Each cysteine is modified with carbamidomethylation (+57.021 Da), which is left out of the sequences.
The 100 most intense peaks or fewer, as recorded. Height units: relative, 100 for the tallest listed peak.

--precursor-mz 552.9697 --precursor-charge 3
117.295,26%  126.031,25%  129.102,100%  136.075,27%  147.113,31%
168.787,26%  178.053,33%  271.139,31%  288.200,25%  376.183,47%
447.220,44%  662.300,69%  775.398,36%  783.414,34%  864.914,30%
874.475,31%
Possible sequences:
  VGNLGDKVVISQAGDGK [probable]
Calculated mass: 1655.8842 Da | Precursor mass error: +1.8 ppm | Matched intensity: 63% | Bonds covered: 7 of 16 | Protein match: Ribosomal protein L22e (ASPBRDRAFT_117328, A0A1L9UWA8) | Taxon: Aspergillus brasiliensis | Precursor neutral mass: 1655.887 Da
Labelled peaks: 147.11 -> y1; 376.18 -> y4; 447.22 -> y5; 662.30 -> y7; 775.40 -> y8; 874.48 -> y9; 271.14 -> b3; 129.10 -> a2

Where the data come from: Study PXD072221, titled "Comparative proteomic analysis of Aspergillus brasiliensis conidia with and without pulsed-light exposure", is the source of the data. Origin (species): Aspergillus brasiliensis CBS 101740. Conditions of this sample: strain: CBS 101740; material: conidia; treatment: pulsed light; dose: 1.24 J/cm2. Proteins were subjected to digestion with trypsin. Spectra from Q Exactive HF.